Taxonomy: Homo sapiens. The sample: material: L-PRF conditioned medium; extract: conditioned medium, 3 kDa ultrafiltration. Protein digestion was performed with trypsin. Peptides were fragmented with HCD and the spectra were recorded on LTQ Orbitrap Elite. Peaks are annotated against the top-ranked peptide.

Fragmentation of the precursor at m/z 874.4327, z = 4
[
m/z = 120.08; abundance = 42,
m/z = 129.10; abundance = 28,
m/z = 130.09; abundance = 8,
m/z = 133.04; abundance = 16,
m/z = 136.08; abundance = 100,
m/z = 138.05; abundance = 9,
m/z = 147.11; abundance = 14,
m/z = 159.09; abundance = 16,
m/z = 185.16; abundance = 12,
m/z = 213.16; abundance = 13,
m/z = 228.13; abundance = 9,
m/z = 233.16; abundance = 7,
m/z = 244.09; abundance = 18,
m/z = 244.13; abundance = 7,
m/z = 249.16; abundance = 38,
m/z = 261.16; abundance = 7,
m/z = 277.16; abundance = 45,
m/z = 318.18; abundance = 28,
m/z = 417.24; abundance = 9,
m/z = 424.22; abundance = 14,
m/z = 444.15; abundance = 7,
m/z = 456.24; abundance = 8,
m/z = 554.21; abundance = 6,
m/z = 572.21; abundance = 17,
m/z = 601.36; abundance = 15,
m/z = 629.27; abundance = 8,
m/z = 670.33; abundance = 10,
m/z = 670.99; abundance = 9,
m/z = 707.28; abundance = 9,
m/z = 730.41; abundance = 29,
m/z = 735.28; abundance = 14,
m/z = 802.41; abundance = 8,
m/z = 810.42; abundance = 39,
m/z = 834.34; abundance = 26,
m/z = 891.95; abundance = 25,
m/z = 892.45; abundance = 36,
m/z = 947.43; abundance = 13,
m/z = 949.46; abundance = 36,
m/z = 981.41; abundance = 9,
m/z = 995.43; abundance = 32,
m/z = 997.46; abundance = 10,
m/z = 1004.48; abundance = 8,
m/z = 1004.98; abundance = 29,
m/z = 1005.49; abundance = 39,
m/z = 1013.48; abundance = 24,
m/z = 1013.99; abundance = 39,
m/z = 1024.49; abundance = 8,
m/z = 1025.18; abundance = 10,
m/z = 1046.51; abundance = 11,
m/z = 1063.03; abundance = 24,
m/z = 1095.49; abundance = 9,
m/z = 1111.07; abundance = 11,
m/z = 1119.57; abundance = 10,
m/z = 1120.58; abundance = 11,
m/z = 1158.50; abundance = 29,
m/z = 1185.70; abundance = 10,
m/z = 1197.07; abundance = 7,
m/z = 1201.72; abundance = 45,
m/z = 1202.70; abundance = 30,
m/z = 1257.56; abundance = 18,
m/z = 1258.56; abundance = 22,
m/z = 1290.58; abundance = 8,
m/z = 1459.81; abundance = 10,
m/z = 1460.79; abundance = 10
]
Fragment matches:
mz,ion
120.08,F immonium
129.10,y(1)-H2O
130.09,y(1)-NH3
133.04,C(cam) immonium
136.08,Y immonium
147.11,y(1)
185.16,internal-VL-CO
213.16,internal-VL
228.13,internal-VQ
244.09,internal-QD
244.13,y(2)-NH3
249.16,a(2)
261.16,y(2)
277.16,b(2)
318.18,y(3)
417.24,y(4)
424.22,b(3)
444.15,internal-PGEC(cam)
572.21,internal-PGEC(cam)Q
601.36,y(11)^2
730.41,y(14)^2
735.28,internal-PGEC(cam)QY
810.42,y(15)^2
891.95,y(16)^2
892.45,y(16)^2+i
949.46,y(17)^2
995.43,b(8)
1004.48,y(18)-H2O^2
1004.98,y(18)-NH3^2
1005.49,y(18)-NH3^2+i
1013.48,y(18)^2
1013.99,y(18)^2+i
1024.49,y(27)^3
1063.03,y(19)^2
1111.07,y(20)-NH3^2
1119.57,y(20)^2
1158.50,b(9)
1201.72,y(11)
1257.56,b(10)
1258.56,b(10)+i
1459.81,y(14)
Proposed sequence: YLFPGEC(cam)QYVLVQDYC(cam)GSNPGTFRILVGNK
Assignment confidence: 0.99
Mods: carbamidomethylation on C7 and carbamidomethylation on C16
Molecular formula: C158H236N40O46S2
Calculated monoisotopic mass: 3493.6799 Da
Precursor error: +6.2 ppm
Share of listed intensity explained: 79%
Bond coverage: 16 of 29
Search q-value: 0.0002
Protein: von Willebrand factor (VWF, P04275)
Protein positions: 883-912
Measured neutral mass: 3493.702 Da
Stretches of unproven order: Y1-L2, P4-Q8, G17-N19, P20-L26